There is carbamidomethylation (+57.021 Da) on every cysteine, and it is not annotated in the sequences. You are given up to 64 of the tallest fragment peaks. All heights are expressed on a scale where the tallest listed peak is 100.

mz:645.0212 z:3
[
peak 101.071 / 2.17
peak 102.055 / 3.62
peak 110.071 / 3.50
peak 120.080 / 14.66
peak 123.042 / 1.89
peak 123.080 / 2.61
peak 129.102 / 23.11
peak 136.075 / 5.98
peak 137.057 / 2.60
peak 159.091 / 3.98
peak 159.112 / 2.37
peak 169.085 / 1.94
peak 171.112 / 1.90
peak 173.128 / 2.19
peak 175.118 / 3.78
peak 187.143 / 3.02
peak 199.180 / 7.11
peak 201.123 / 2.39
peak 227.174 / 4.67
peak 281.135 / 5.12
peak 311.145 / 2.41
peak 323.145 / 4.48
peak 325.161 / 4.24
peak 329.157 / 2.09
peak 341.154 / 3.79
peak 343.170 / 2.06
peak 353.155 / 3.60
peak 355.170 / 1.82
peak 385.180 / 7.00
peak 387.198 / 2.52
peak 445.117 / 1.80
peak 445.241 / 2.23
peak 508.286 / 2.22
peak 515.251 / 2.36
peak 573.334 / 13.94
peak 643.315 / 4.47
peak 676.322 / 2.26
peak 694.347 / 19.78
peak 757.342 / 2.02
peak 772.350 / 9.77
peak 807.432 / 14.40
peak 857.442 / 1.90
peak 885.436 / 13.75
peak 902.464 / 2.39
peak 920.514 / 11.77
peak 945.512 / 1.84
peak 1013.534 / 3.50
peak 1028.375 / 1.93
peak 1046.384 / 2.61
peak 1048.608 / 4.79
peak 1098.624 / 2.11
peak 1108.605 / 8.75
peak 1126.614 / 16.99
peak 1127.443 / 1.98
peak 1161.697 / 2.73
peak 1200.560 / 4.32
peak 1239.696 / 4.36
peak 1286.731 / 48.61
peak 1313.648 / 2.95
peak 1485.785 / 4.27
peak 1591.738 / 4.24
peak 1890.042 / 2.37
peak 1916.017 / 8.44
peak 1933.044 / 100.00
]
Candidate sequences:
1. [Carbamyl]-SRLDQELKLIGEYGLR	0.75
Measured neutral mass: 1932.042 Da
Peaks accounted for:
* 101.071 = Q immonium
* 102.055 = E immonium
* 136.075 = Y immonium
* 175.118 = y1
* 508.286 = y4
* 515.251 = b4
* 643.315 = b5
* 694.347 = y6
* 772.350 = b6
* 807.432 = y7
* 857.442 = a7
* 885.436 = b7
* 920.514 = y8
* 1013.534 = b8
* 1048.608 = y9
* 1098.624 = a9
* 1108.605 = b9-H2O
* 1126.614 = b9
* 1161.697 = y10
* 1239.696 = b10
* 1933.044 = p

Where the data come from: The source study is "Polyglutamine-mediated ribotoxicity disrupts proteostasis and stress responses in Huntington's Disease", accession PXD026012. Organisms in this study: Homo sapiens and Mus musculus. The sample: method: HCD, Orbitrap MS/MS peak list (MaxQuant). Proteolysis: trypsin. The peak lists were processed by MaxQuant, which moves fragments of known charge to their 1+ m/z.